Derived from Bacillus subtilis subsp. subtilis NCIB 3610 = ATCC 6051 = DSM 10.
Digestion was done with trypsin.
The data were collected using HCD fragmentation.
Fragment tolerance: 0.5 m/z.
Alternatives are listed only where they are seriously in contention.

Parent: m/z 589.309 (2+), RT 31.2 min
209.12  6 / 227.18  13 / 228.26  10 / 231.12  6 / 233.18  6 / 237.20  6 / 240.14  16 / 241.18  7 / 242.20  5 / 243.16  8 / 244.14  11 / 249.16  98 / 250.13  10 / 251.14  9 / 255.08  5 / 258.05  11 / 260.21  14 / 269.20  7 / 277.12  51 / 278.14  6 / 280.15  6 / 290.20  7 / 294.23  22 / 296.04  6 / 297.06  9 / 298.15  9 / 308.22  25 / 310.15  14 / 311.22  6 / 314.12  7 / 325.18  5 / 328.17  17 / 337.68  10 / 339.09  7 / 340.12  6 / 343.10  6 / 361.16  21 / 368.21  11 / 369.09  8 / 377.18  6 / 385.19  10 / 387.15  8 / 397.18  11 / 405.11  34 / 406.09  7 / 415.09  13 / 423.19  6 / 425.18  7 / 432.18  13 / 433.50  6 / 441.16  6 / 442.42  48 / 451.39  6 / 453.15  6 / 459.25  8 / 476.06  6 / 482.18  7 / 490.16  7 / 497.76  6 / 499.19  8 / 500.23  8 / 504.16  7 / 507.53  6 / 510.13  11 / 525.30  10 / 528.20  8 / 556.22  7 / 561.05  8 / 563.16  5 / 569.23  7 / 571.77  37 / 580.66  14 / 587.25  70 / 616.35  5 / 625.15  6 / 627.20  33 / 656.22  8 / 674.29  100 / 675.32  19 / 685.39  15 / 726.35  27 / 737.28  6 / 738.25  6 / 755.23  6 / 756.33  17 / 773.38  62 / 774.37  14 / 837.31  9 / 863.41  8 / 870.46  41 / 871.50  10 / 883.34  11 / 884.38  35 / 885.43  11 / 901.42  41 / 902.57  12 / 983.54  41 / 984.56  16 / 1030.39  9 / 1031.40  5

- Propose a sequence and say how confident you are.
  1. FEQVSPETLK: secure, 99%

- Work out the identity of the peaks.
  m/z 249.16: a2
m/z 260.21: y2
m/z 277.12: b2
m/z 294.23: y5^2
m/z 337.68: y6^2
m/z 361.16: y3
m/z 377.18: a3
m/z 405.11: b3
m/z 406.09: b3 M+1
m/z 490.16: y4
m/z 504.16: b4
m/z 569.23: y5-18
m/z 587.25: y5
m/z 656.22: y6-18
m/z 674.29: y6
m/z 675.32: y6 M+1
m/z 756.33: y7-17
m/z 773.38: y7
m/z 774.37: y7 M+1
m/z 884.38: y8-17
m/z 885.43: y8-17 M+1
m/z 901.42: y8
m/z 902.57: y8 M+1
m/z 1030.39: y9

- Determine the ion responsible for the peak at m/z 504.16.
  The peak at m/z 504.16 belongs to b4, i.e. the first 4 residues (FEQV), charge 1+.

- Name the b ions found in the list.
  b2, b3 and b4.